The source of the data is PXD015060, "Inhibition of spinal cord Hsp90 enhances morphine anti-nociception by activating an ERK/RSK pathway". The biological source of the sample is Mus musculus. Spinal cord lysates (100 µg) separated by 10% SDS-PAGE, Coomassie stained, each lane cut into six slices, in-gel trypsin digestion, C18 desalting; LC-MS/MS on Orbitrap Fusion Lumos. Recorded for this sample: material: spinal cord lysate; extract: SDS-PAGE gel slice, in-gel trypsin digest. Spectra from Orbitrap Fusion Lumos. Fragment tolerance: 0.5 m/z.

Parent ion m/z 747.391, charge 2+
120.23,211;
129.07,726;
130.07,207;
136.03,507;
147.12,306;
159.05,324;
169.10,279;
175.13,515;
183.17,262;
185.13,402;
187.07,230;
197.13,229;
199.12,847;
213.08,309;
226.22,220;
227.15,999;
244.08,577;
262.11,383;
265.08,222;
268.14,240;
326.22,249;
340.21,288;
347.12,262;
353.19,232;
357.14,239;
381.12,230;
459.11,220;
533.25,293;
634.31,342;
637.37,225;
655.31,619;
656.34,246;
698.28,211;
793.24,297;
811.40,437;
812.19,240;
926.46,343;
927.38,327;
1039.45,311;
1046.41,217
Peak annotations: y1-H2O (129.07) | y1 (147.12) | b3-H3PO4 (244.08) | b4-H3PO4 (357.14) | y4 (459.11) | y6-H2O (637.37) | y6 (655.31) | y6 M+1 (656.34) | precursor-H3PO4++ (698.28) | y8 (811.40) | y9 (926.46) | y10 (1039.45)
Possible identities:
* AS[Phospho]CLLDGVPVALKK	near certain
Modified residues: phosphorylation on S2
Share of listed intensity explained: 32%
Backbone bonds with an ion: 6 of 13
From protein: Serine/threonine-protein kinase Nek7 (Nek7, Q9ES74)
Position in protein: 51-64
Protein's organism: Mus musculus
Order taken from the database: A1-L4, G7-V8, P9-V10, A11-K13